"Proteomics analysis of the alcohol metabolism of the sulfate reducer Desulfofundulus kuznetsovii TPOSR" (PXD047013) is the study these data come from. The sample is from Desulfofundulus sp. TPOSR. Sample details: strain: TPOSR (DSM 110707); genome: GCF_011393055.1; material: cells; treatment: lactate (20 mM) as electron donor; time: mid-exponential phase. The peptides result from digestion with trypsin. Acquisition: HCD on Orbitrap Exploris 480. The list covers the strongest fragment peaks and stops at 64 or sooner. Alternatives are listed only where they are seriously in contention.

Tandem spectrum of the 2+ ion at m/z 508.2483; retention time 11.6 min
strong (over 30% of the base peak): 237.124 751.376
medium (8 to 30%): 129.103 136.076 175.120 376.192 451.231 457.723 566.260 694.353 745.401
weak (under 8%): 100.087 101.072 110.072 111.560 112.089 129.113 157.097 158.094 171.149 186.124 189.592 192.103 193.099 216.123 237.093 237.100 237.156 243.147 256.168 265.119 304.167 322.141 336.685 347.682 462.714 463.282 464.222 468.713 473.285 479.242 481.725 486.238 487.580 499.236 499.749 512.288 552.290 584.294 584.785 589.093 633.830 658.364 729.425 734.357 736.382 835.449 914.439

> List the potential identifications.
TYGKDFER
Probability correct: 99%

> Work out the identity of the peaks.
112.089 is imm. R-NH3; 129.113 is imm. R; 136.076 is imm. Y; 158.094 is y1-NH3; 175.120 is y1; 186.124 is internal GK; 237.124 is a2; 265.119 is b2; 322.141 is b3; 347.682 is y5 2+; 376.192 is y6 2+; 451.231 is y3; 457.723 is y7 2+; 566.260 is y4; 694.353 is y5; 751.376 is y6; 914.439 is y7